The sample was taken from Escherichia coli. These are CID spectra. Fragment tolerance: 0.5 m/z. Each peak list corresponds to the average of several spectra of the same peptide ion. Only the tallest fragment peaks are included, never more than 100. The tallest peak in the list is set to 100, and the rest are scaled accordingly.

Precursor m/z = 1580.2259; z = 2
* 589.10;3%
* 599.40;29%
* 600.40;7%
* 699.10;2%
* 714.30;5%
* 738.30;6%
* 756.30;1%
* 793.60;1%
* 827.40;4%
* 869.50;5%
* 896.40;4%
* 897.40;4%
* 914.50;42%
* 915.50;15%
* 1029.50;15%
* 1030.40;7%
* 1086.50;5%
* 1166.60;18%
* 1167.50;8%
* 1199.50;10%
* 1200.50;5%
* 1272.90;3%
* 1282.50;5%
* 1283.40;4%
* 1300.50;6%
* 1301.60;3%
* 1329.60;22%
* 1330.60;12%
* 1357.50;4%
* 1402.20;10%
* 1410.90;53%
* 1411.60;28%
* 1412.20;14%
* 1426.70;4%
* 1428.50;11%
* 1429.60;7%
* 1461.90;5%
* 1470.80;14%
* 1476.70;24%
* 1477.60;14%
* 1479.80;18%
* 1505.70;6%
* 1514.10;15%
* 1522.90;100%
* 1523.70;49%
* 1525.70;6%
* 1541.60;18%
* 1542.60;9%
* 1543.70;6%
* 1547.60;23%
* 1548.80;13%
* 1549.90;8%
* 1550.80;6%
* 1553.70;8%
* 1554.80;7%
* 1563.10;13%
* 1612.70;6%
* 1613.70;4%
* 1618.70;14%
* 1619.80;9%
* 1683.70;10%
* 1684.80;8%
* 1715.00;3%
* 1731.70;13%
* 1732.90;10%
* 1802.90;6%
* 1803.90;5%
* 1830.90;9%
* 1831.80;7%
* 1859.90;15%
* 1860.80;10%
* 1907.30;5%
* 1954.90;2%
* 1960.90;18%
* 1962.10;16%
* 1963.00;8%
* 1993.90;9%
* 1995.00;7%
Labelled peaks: y5 599.40, y6 714.30, y7 827.40, y8 914.50, y9 1029.50, y10 1166.60, y11 1329.60, y12 1476.70, y13 1547.60, y14 1618.70, y15 1731.70, y16 1802.90, y17 1859.90, y18 1960.90, y26^2 1410.90, y28^2 1522.90, b7 738.30, b8 869.50, b10 1086.50, b11 1199.50, b12 1300.50, b13 1357.50, b14 1428.50, b15 1541.60, b16 1612.70, b17 1683.70, b18 1830.90, b19 1993.90, y8-H2O 896.40, y8-NH3 897.40, b12-H2O 1282.50, y5 iso1 600.40, y8 iso1 915.50, y9 iso1 1030.40, y10 iso1 1167.50, b11 iso1 1200.50, b12-H2O iso1 1283.40, b12 iso1 1301.60, y11 iso1 1330.60, b14 iso1 1429.60, y12 iso1 1477.60, b15 iso1 1542.60, b16 iso1 1613.70, y14 iso1 1619.80, b17 iso1 1684.80, y16 iso1 1803.90, b18 iso1 1831.80, y17 iso1 1860.80, y18 iso1 1962.10, b19 iso1 1995.00
Proposed sequence: DSHPMAVMC(+57.02)GITGALAAFYHDSLDVNNPR
ID confidence: 99%
Monoisotopic mass: 3158.4372 Da | Intensity explained: 71% | From protein: Citrate synthase (gltA, P0ABH7) | Species: Escherichia coli | Residues whose order the peaks leave open: S2-H3, P4-V7, C9-G10, V25-R29